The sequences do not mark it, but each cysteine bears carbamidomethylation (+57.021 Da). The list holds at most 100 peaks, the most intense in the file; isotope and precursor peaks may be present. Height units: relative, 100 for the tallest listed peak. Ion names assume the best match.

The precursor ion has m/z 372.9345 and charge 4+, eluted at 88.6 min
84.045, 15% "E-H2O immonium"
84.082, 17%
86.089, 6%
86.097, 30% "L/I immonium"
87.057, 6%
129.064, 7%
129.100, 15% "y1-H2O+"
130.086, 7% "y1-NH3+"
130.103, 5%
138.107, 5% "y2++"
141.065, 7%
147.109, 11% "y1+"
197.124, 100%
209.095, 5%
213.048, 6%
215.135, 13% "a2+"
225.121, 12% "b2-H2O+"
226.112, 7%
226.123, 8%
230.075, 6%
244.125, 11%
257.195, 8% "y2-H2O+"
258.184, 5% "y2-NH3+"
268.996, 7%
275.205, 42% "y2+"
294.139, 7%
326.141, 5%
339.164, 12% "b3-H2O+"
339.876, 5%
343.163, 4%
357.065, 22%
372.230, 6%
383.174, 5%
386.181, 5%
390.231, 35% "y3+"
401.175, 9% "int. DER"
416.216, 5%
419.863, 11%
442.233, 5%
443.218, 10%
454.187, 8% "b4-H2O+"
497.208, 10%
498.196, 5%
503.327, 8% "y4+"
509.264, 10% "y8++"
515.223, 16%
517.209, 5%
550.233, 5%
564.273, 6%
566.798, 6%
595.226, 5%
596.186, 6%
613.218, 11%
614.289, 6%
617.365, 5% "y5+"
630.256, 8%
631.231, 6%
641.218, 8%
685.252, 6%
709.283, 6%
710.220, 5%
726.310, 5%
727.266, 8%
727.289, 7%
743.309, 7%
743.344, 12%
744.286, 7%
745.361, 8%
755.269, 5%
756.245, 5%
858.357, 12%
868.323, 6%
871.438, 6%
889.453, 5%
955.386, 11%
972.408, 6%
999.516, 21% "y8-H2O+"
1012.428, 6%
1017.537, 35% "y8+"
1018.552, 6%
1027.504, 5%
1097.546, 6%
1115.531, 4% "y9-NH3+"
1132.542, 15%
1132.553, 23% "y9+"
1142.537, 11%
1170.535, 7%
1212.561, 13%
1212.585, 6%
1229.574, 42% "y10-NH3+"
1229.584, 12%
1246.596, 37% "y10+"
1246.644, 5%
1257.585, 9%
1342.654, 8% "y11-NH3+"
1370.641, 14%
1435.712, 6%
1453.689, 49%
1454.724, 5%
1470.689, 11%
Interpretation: ELNDERDNIDKK (99%)
Chemical formula: C60H101N19O25; Mass error: -8.5 ppm; Bond coverage: 8 of 11; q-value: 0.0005; Measured neutral mass: 1487.709 Da; Stretches of unproven order: E1-L2, E5-D7

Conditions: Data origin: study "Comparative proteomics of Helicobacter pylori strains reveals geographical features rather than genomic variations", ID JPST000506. Sample conditions: organism: Helicobacter pylori. The protease here was trypsin.